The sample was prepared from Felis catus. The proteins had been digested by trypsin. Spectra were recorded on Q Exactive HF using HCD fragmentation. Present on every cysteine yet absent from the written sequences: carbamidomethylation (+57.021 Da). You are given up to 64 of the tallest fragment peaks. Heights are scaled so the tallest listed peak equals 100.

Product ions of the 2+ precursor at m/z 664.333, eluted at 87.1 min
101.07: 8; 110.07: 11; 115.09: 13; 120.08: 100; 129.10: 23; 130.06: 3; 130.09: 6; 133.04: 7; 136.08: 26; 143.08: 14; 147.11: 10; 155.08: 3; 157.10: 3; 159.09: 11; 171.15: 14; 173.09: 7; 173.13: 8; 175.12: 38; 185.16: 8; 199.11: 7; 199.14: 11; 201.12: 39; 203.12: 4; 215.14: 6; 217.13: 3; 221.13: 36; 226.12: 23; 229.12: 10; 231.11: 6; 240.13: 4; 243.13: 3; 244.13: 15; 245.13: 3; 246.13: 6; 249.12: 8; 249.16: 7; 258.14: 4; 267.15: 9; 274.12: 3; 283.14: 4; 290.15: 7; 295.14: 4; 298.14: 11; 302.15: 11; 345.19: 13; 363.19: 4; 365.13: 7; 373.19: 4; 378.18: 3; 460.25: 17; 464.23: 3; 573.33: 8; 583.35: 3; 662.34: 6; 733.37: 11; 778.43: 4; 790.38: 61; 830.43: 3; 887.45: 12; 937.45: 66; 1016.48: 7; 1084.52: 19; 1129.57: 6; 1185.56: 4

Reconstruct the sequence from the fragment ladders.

With m/z 664.333 and charge 2+, the precursor has a neutral mass of 1326.651 Da.

Here is the y series, read from the C-terminus and starting from water plus a proton (19.018):
y1 175.12: +156.10 = R
y2 290.15: +115.03 = D
y4 460.25: +170.10 = a mass that would fit A + V, or G + L/I
y5 573.33: +113.08 = L/I
y6 733.37: +160.04 = C(+57.02)
y7 790.38: +57.01 = G
y8 937.45: +147.07 = F
y9 1084.52: +147.07 = F
y10 1185.56: +101.04 = T
Remaining mass between the last y ion and MH+: 142.10 = unidentified residues

b ions: N-terminus first, starting mass one proton (1.007):
b2 143.08: +142.07 = perhaps A + A
b3 244.13: +101.05 = T

Together the steps give [gap 142.07]TFFGCL[gap 170.10]DR, with each open stretch written as its mass. Leu and Ile weigh the same, so both are written L.

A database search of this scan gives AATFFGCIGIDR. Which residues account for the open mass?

The gap of 142.07 is AA, calculated 142.074.
The gap of 170.10 is GI, calculated 170.106.
The whole peptide comes to 1326.639 Da, against 1326.651 measured.

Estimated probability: 99%
Peaks accounted for: 120.08 = Imm-F, 937.45 = y8, 790.38 = y7, 201.12 = int. ID-CO, 175.12 = y1, 221.13 = int. TF-CO, 226.12 = b3-H2O, 1084.52 = y9, 460.25 = y4, 244.13 = b3, 143.08 = b2, 115.09 = a2, 733.37 = y6, 229.12 = int. ID, 267.15 = int. FF-CO, 249.12 = int. TF, 573.33 = y5, 133.04 = Imm-C(cam), 173.09 = int. AT, 365.13 = int. FGC, 290.15 = y2, 246.13 = int. CI-CO, 231.11 = int. TF-H2O, 373.19 = b4-H2O, 295.14 = int. FF, 1185.56 = y10, 155.08 = int. AT-H2O, 274.12 = int. CI